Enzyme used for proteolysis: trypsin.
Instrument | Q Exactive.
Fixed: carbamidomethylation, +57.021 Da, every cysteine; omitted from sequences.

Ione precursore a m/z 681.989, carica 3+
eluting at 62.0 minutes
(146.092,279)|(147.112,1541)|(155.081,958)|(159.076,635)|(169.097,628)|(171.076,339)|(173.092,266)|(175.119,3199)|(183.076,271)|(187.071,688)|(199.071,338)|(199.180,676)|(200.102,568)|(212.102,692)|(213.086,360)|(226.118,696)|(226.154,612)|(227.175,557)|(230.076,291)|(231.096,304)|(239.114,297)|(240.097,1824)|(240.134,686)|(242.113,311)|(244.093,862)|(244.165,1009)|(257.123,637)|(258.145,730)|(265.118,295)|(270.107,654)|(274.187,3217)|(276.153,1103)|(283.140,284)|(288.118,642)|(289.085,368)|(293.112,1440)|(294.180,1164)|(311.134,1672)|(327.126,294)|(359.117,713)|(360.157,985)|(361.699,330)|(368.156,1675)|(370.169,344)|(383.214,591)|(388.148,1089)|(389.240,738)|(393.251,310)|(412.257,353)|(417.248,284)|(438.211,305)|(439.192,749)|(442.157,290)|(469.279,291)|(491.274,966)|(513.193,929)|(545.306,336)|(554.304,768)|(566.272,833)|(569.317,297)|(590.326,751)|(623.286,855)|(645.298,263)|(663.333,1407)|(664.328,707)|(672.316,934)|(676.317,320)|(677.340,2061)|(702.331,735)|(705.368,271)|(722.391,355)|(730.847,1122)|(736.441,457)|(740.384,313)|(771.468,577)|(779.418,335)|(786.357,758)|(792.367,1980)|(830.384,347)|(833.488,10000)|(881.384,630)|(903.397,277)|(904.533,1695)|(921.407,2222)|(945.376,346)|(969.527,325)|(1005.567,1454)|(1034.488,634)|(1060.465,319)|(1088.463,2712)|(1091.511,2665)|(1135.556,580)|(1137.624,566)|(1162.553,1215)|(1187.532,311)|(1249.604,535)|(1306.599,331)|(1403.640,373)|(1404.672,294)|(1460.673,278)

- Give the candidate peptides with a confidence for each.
  #1 QQAGAQGPGSAGLEDGEMGKR	high, 99%

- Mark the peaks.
  y1 (175.119) | int. AGA (200.102) | int. GPG (212.102) | b2-H2O (239.114) | b2-NH3 (240.097) | int. PGS (242.113) | b2 (257.123) | int. QGP (283.140) | b3-NH3 (311.134) | b4-NH3 (368.156) | int. PGSAG (370.169) | b5-H2O (438.211) | b5-NH3 (439.192) | y4 (491.274) | b6-H2O (566.272) | b7-H2O (623.286) | y13-NH3(2+) (645.298) | precursor-NH3(3+) (676.317) | y6 (677.340) | y14(2+) (702.331) | y15(2+) (730.847) | y16-NH3(2+) (786.357) | y7 (792.367) | y17(2+) (830.384) | y8-H2O (903.397) | y8 (921.407) | y9 (1034.488) | y10 (1091.511) | y11 (1162.553) | y13 (1306.599) | y14 (1403.640) | y15 (1460.673)